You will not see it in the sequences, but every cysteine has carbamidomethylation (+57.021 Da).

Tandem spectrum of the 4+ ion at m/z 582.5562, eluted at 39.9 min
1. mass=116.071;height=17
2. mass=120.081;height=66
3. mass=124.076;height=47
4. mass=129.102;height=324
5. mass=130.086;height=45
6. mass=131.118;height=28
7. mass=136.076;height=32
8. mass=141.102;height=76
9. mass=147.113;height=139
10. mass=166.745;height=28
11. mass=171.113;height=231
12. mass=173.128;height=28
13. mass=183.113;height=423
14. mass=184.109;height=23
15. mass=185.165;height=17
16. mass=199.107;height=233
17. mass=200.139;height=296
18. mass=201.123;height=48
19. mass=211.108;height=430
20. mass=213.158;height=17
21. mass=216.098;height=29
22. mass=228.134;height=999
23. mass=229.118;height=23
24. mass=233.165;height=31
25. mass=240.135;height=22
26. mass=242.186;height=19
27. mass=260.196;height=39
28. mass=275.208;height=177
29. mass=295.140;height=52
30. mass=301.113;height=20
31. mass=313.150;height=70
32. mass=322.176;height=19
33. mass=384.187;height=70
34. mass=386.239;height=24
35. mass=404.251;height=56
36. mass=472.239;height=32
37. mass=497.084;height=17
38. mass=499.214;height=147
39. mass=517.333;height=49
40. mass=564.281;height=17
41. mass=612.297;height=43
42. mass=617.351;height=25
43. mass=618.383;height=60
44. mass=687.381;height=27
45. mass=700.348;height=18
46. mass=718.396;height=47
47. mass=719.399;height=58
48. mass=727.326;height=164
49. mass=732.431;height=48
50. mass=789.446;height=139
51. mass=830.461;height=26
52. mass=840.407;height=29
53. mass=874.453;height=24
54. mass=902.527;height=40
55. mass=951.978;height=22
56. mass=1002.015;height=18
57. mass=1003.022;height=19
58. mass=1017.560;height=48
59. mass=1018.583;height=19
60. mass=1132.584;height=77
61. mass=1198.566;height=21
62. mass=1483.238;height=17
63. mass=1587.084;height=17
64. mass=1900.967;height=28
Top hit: INPTNADIDLKDDLGNTLEKK
Confidence: 0.99
PTMs: none | Formula: C99H167N27O37 | Theoretical neutral mass: 2326.2016 Da | Error: -2.5 ppm | Share of listed intensity explained: 73% | Bonds covered: 13 of 20 | Order not shown by the fragments: I1-N2, T4-D9, L10-K11
Peak identities: y1-H2O at 129.102 | y1-NH3 at 130.086 | y1 at 147.113 | internal LG at 171.113 | internal PT at 199.107 | a2 at 200.139 | internal DI-CO at 201.123 | b2-NH3 at 211.108 | internal TN at 216.098 | b2 at 228.134 | internal DI at 229.118 | internal LK at 242.186 | y2 at 275.208 | internal NPT-H2O at 295.140 | internal NAD at 301.113 | internal NPT at 313.150 | internal PTNA at 384.187 | y3-H2O at 386.239 | y3 at 404.251 | internal DLKD at 472.239 | internal PTNAD at 499.214 | y4 at 517.333 | internal PTNADI at 612.297 | y5 at 618.383 | y12(2+) at 687.381 | y6 at 732.431 | y7 at 789.446 | y8 at 902.527 | y18(2+) at 1002.015 | y9 at 1017.560 | y10 at 1132.584

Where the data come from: The biological source of the sample is Homo sapiens. Precursor fragmentation: HCD.